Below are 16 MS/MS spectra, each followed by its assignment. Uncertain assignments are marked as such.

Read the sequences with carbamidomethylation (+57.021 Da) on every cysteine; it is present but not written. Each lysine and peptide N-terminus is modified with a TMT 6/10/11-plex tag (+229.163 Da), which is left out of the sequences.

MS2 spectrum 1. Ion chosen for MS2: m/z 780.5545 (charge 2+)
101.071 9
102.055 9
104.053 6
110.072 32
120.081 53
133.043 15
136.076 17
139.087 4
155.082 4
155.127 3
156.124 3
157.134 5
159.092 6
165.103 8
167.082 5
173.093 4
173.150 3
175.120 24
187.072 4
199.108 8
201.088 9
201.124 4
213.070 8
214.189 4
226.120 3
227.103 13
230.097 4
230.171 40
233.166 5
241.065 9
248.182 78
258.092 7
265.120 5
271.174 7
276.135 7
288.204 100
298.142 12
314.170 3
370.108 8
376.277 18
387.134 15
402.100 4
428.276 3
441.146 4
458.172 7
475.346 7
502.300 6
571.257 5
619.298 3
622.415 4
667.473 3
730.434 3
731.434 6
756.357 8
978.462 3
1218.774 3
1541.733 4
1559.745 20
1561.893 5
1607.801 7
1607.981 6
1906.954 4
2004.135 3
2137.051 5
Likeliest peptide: no peptide assigned

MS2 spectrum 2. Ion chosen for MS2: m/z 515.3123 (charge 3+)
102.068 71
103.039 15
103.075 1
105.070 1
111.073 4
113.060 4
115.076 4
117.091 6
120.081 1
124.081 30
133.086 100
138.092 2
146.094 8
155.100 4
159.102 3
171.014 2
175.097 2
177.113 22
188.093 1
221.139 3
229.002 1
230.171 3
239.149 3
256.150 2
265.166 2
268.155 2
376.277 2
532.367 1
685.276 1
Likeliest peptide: no peptide assigned

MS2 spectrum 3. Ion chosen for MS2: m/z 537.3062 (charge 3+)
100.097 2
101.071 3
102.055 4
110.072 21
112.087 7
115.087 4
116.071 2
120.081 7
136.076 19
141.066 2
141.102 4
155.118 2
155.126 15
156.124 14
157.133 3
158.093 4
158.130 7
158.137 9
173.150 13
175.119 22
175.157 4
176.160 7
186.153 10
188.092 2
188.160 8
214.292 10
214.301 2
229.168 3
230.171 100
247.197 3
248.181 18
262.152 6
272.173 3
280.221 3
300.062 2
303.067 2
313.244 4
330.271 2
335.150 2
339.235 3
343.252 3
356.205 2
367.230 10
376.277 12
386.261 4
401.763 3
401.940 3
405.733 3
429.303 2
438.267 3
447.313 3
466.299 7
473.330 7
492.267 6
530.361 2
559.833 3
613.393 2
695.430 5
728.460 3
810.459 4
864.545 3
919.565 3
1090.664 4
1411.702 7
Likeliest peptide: unidentified

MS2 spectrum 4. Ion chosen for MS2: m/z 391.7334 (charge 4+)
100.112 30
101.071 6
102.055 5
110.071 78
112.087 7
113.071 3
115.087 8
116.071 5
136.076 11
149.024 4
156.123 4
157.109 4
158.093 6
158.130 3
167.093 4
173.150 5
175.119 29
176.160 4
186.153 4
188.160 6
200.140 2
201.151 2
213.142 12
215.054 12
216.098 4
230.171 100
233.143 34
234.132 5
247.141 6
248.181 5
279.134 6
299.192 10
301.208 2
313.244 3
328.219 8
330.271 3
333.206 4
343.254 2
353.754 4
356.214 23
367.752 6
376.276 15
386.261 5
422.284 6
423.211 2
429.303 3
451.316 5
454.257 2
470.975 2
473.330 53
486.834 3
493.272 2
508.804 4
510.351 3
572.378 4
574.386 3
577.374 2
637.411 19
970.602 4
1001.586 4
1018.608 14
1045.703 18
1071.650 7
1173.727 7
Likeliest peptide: unidentified

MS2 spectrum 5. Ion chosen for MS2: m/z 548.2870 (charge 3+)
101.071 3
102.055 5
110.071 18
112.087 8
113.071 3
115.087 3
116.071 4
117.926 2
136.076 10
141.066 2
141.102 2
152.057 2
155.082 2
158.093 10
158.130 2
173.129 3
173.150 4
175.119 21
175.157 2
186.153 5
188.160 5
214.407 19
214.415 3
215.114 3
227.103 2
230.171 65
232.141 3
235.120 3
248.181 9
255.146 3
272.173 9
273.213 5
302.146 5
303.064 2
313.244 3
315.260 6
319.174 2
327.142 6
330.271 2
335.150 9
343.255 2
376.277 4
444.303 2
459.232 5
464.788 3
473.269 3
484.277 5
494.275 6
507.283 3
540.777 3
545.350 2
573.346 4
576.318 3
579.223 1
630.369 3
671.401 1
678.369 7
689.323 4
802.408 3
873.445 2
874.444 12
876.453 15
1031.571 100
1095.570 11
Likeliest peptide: unassigned

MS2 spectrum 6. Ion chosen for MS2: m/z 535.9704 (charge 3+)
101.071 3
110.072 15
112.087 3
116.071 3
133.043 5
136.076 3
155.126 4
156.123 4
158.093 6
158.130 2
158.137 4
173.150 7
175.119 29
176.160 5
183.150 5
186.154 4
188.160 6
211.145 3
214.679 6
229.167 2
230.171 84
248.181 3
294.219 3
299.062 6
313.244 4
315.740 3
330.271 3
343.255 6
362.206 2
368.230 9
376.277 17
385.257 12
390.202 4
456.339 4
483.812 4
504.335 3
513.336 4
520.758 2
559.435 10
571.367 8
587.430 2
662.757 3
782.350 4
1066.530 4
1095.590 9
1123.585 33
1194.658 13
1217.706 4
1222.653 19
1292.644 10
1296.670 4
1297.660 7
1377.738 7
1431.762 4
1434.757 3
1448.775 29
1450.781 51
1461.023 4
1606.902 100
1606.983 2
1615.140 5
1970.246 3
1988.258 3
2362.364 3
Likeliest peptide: CCSQKVPLR [0.40]
Fragment annotation: Q immonium (101.07), R-NH3 immonium (112.09), C(cam) immonium (133.04), y1-NH3 (158.09), y1 (175.12), cleaved tag (230.17), a1 (362.21), y3-NH3 (368.23), y3 (385.26), b1 (390.20), b8 (1431.76)

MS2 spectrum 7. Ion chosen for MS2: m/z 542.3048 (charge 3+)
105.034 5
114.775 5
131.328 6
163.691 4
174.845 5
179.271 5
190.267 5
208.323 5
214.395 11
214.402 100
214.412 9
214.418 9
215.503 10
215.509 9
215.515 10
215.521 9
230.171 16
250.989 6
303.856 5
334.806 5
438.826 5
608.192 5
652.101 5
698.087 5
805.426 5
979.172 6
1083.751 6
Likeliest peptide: MFRREDNAK [0.60]
Fragment annotation: cleaved tag (230.17), y5 (805.43)

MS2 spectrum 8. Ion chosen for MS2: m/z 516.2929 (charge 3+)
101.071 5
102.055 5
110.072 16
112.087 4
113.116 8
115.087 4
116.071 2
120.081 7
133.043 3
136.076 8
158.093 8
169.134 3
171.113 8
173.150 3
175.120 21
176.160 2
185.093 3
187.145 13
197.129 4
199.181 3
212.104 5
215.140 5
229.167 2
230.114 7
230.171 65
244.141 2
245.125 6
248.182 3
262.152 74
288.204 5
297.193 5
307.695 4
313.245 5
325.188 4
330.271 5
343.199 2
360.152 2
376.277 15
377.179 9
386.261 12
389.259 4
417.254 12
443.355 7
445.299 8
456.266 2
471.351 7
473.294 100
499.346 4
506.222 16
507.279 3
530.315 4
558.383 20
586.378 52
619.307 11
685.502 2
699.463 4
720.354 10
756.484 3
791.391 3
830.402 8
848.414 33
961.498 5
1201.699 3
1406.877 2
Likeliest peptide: none found

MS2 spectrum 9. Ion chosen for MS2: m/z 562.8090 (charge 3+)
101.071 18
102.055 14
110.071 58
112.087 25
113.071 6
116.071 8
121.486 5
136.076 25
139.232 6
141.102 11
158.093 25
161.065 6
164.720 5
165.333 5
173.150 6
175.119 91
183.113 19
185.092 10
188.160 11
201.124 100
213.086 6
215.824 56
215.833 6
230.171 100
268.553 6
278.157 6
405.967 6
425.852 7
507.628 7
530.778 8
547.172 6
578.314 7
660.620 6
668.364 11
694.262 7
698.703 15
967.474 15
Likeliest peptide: unidentified

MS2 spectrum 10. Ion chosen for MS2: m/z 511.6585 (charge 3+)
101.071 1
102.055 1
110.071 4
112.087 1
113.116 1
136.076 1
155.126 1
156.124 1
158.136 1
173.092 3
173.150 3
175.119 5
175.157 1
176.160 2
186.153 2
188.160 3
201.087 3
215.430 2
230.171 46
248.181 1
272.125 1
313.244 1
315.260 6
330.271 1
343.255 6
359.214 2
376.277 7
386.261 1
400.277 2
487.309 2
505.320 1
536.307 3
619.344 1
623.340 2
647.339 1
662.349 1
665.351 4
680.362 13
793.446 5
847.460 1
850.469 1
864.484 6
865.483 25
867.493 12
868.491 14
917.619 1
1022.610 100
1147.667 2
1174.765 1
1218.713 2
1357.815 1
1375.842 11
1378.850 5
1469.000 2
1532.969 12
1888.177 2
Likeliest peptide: EAQIKEK [0.35]
Fragment annotation: Q immonium (101.07), E immonium (102.06), cleaved tag (230.17), b1 (359.21), y1 (376.28), y2-H2O (487.31), y2 (505.32), y6 (1174.77), parent (1532.97)

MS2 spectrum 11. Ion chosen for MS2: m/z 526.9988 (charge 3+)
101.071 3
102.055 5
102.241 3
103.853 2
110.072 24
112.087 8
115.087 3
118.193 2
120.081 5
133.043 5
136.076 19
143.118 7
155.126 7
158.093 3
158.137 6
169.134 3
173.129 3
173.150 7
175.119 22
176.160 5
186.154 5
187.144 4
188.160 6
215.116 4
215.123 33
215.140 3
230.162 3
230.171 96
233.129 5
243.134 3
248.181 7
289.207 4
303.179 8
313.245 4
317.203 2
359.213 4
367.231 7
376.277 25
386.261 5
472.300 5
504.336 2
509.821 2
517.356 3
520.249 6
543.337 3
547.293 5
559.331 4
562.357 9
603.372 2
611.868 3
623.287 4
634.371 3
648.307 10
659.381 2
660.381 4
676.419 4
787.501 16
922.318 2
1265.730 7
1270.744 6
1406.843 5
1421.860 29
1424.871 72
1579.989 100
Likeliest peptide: STEIKWK [0.75]
Fragment annotation: E immonium (102.06), cleaved tag (230.17), a1 (289.21), b1 (317.20), y1 (376.28), b3 (547.29), y2 (562.36), b4 (660.38)

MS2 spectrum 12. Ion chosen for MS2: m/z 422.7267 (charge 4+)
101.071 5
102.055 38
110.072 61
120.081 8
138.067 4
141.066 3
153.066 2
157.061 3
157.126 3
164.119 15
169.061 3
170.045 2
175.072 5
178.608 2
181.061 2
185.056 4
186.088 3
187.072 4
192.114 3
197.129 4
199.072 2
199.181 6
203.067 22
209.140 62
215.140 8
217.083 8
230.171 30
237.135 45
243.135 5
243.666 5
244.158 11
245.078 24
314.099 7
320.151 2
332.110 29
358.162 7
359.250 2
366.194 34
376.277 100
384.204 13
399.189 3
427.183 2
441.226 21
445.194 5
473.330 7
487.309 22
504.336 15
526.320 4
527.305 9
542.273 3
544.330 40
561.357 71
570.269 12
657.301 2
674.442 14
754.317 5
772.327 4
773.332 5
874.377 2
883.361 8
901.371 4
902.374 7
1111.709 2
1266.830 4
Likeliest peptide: not identified

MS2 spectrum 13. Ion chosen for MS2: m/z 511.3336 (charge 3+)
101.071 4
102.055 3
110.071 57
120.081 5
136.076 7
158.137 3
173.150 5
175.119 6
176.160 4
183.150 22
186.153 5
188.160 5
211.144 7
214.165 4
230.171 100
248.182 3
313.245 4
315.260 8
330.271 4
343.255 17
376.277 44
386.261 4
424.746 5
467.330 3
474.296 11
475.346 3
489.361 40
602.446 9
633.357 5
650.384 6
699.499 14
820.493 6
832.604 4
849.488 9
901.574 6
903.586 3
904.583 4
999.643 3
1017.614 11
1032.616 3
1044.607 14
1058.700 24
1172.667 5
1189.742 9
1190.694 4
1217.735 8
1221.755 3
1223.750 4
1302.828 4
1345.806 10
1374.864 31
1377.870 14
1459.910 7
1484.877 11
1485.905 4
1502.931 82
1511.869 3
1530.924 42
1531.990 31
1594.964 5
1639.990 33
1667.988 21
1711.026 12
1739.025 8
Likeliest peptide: LMPEKVK [0.80]
Fragment annotation: E immonium (102.06), cleaved tag (230.17), a1 (315.26), b1 (343.26), y1 (376.28), b2 (474.30), y2 (475.35), y3 (832.60), y5 (1058.70), y6 (1189.74), parent (1531.99)

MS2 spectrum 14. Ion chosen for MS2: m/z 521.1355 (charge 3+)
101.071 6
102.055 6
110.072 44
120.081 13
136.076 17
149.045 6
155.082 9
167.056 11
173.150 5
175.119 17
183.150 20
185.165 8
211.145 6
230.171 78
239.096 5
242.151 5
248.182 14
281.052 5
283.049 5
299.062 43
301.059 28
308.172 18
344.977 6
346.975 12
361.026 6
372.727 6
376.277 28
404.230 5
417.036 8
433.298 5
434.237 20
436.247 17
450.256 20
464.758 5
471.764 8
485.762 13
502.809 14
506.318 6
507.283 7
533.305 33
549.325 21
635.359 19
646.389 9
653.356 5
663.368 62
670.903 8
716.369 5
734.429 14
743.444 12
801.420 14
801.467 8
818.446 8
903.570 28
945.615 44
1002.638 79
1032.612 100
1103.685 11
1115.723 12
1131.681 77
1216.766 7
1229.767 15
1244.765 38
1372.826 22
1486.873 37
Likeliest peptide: not identified

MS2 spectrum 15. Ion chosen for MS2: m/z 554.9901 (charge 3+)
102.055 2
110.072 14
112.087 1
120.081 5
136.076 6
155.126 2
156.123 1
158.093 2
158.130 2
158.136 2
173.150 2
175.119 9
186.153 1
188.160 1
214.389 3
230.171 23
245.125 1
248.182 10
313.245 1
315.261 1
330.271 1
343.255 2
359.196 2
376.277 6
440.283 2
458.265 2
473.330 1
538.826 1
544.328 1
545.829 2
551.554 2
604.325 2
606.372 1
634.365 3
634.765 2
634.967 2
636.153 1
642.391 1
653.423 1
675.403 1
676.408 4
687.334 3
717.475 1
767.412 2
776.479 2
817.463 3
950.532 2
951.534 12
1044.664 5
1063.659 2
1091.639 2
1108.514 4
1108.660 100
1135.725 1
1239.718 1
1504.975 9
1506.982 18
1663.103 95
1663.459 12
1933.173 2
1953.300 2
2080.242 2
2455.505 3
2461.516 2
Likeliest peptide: none found

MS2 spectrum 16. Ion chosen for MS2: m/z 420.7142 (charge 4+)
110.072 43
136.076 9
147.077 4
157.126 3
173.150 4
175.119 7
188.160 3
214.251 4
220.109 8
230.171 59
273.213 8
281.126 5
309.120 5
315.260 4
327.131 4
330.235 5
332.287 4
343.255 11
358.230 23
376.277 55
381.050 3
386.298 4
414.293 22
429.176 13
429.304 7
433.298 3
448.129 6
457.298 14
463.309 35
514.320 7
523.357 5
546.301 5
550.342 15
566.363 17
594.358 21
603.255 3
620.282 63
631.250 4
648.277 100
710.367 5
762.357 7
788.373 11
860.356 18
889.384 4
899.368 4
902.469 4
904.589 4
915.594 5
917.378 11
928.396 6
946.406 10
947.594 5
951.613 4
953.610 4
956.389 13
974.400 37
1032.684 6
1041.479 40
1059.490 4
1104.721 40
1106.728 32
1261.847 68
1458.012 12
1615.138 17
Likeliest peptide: no peptide assigned

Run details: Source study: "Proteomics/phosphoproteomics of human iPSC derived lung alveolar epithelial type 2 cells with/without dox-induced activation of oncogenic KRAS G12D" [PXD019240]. The sample derives from Homo sapiens. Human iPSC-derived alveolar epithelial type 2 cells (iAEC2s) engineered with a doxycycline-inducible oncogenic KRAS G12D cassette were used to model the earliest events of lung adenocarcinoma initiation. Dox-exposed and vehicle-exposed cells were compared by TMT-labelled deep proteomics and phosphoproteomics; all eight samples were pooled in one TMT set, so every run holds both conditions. Cleavage enzyme: trypsin. Source instrument: Q Exactive HF-X. The software merged each recognised isotope cluster into one peak at charge 1.